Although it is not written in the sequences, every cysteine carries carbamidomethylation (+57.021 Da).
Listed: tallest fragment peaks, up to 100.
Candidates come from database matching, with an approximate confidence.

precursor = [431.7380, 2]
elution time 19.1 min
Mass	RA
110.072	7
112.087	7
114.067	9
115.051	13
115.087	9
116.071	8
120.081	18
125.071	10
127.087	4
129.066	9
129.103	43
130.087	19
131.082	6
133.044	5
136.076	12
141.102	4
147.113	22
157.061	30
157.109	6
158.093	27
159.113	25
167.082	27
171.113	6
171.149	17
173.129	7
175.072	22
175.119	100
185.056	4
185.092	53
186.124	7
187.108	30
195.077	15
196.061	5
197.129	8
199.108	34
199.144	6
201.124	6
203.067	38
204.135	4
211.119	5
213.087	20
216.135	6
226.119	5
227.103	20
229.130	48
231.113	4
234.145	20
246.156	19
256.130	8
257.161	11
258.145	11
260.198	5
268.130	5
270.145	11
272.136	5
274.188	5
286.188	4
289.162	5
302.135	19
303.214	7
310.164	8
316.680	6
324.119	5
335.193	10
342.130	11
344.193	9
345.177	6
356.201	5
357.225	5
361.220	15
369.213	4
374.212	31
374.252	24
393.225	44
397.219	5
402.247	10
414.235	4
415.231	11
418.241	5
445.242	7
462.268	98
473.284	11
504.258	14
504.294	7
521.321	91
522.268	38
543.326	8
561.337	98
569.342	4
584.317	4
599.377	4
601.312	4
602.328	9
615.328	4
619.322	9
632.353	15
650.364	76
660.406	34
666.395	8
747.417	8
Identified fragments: 175.12: y1+ +R, 274.19: y2+ +V, 361.22: y3+ +S, 462.27: y4+ +T, 561.34: y5+ +V, 660.41: y6+ +V, 203.07: b2+ +SD, 302.14: b3+ +V, 157.11: y1-H2O+, 158.09: y1-NH3+, 257.16: y2-NH3+, 344.19: y3-NH3+, 445.24: y4-NH3+, 543.33: y5-H2O+, 185.06: b2-H2O+, 175.07: a2+, 112.09: immonium R-NH3
Best hit: SDVVTSVR - confident, 99%
Modified residues: none; Elemental formula: C35H63N11O14; Precursor error: +6.8 ppm; Backbone bonds with an ion: 6 of 7; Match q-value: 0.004; Neutral mass: 861.461 Da; Specificity: one end was not made by the enzyme; Order taken from the database: S1-D2

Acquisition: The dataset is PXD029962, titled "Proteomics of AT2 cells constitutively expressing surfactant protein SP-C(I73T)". The sample was sourced from Mus musculus. Recorded for this sample: strain: C57BL/6J; material: isolated lung alveolar type 2 cells; genotype: Sftpc I73T knock-in with Emc3 deletion in AT2 cells (I73T/CreERT;Emc3 flox/flox). Digestion was done with trypsin. Mass spectrometer Q Exactive HF, fragmentation HCD.